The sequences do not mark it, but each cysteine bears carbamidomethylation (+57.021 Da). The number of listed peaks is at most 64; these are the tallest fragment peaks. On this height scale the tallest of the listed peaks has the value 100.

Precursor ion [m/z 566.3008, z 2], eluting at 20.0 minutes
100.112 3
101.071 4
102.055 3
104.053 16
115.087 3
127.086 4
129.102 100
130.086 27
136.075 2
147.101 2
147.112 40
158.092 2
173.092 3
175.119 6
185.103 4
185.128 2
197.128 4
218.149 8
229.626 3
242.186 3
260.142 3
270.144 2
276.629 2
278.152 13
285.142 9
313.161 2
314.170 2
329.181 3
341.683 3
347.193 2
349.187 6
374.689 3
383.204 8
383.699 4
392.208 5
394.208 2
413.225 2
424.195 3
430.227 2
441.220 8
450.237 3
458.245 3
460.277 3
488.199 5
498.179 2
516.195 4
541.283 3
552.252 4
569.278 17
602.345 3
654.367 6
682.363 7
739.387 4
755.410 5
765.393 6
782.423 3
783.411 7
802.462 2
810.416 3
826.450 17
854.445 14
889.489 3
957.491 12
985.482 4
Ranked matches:
1. [Formyl]-RQQQLTAMK [0.80]
Observed mass: 1130.587 Da
Assignments:
y1 147.11
y2 278.15
y3 349.19
y4 450.24
b1 185.10
b2 313.16
b3 441.22
b4 569.28
b4++ 285.14
b5 682.36
b5++ 341.68
b6 783.41
b6++ 392.21
b7 854.45
b8 985.48
y1-H2O 129.10
y1-NH3 130.09
y2-H2O 260.14
b3-NH3 424.20
b4-NH3 552.25
b4-NH3++ 276.63
b6-H2O 765.39
b6-H2O++ 383.20
b6-NH3++ 383.70
a3 413.23
a4 541.28
a5 654.37
a6 755.41
a7 826.45
a8 957.49
int TA 173.09
imm. Q 101.07
imm. M 104.05

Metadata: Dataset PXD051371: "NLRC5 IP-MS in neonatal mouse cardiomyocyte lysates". The sample was obtained from Mus musculus. The peptides result from digestion with trypsin. Acquisition details: instrument Q Exactive HF, fragmentation HCD.